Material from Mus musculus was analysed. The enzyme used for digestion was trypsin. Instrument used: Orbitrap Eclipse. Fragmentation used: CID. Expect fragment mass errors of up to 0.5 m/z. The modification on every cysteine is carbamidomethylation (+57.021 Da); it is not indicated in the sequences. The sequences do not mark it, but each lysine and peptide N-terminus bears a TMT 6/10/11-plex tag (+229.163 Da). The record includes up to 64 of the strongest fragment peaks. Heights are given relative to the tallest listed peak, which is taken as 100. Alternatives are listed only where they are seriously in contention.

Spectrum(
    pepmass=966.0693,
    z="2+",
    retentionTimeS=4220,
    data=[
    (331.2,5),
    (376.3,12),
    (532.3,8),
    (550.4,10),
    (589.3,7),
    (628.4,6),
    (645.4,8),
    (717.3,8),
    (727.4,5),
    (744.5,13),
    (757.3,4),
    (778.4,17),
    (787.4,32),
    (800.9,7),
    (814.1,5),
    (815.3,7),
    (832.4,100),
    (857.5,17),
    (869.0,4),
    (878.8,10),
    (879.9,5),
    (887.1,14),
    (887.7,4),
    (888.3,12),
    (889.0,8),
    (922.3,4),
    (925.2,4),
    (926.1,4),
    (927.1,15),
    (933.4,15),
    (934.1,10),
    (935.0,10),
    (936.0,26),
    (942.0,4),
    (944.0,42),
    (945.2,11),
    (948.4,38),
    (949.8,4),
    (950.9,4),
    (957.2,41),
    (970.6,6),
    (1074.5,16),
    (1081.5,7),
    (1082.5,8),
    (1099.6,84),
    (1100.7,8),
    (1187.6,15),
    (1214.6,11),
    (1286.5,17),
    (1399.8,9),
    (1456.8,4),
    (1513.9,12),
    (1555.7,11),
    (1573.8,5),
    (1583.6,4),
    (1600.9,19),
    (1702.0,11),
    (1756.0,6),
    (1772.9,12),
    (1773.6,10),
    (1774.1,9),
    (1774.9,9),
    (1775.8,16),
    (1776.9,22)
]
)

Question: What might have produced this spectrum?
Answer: TSGNQDEILVIRK
Conf.: very high, 99%

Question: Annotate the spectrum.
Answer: 331.2 b1 | 376.3 y1 | 532.3 y2 | 550.4 y7^2 | 589.3 b4 | 628.4 y3-NH3 | 645.4 y3 | 717.3 b5 | 727.4 y4-NH3 | 744.5 y4 | 757.3 y11^2 | 778.4 b12^2 | 800.9 y12^2 | 815.3 b6-NH3 | 832.4 b6 | 857.5 y5 | 933.4 a7 | 957.2 precursor-H2O^2 | 970.6 y6 | 1074.5 b8 | 1081.5 y7-H2O | 1082.5 y7-NH3 | 1099.6 y7 | 1100.7 y7 M+1 | 1187.6 b9 | 1214.6 y8 | 1286.5 b10 | 1399.8 b11 | 1456.8 y10 | 1513.9 y11 | 1555.7 b12 | 1600.9 y12

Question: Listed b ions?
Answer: b1, b4, b5, b6, b8, b9, b10, b11 and b12.

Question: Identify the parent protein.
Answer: Dynamin-1 (Dnm1, P39053), residues 511 to 523.

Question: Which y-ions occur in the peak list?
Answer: y1, y2, y3, y4, y5, y6, y7, y8, y10, y11 and y12.

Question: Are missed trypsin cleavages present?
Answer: 1: after R12.